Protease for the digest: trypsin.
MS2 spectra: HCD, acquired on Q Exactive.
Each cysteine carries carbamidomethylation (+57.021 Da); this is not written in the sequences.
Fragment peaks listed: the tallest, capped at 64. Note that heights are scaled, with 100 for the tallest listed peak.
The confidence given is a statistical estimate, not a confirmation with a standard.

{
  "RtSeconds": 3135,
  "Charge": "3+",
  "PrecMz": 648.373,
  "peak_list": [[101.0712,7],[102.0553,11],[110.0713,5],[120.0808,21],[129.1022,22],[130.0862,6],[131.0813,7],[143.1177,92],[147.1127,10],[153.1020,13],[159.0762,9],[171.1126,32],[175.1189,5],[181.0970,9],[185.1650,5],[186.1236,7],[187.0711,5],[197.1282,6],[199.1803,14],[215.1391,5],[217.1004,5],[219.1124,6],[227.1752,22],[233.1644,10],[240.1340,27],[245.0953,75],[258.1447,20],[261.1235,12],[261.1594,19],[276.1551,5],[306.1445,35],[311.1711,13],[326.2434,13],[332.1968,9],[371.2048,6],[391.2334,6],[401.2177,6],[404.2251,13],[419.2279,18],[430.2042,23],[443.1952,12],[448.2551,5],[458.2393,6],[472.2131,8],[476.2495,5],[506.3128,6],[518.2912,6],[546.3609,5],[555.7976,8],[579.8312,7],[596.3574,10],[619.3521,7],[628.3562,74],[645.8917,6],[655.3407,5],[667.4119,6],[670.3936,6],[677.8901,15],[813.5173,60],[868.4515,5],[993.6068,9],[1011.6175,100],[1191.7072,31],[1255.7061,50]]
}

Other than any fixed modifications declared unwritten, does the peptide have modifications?
Yes, specifically oxidation on M9.

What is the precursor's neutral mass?
1942.097 Da, found by subtracting 1.00728 from the m/z and multiplying the difference by 3.

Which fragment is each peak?
- y1, 147.11
- y5, 546.36
- y8, 813.52
- y10, 1011.62
- y10²⁺, 506.31
- y11²⁺, 579.83
- y12, 1255.71
- y12²⁺, 628.36
- y13²⁺, 677.89
- b2, 171.11
- b3, 258.14
- b5, 476.25
- y1-H2O, 129.10
- y1-NH3, 130.09
- y10-H2O, 993.61
- y12-CH4SO, 1191.71
- y12-CH4SO²⁺, 596.36
- y12-H2O²⁺, 619.35
- y13-CH4SO²⁺, 645.89
- b2-H2O, 153.10
- b3-H2O, 240.13
- b4-H2O, 311.17
- b5-H2O, 458.24
- b7-H2O, 670.39
- a2, 143.12
- a5, 448.26
- int(SA-CO), 131.08
- int(SA), 159.08
- int(GK), 186.12
- int(VP), 197.13
- int(LT), 215.14
- int(PM[+15.9949]-CO), 217.10
- int(AF), 219.11
- int(FL-CO), 233.16
- int(PM[+15.9949]), 245.10
- int(FL), 261.16
- int(SAF), 306.14
- int(AFL), 332.20
- int(ISAF), 419.23
- int(PM[+15.9949]PT), 443.20
- immonium F, 120.08

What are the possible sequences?
GISAFLVPM[+15.9949]PTPGLTLGKK, probability 0.99

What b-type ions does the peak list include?
b2, b3 and b5.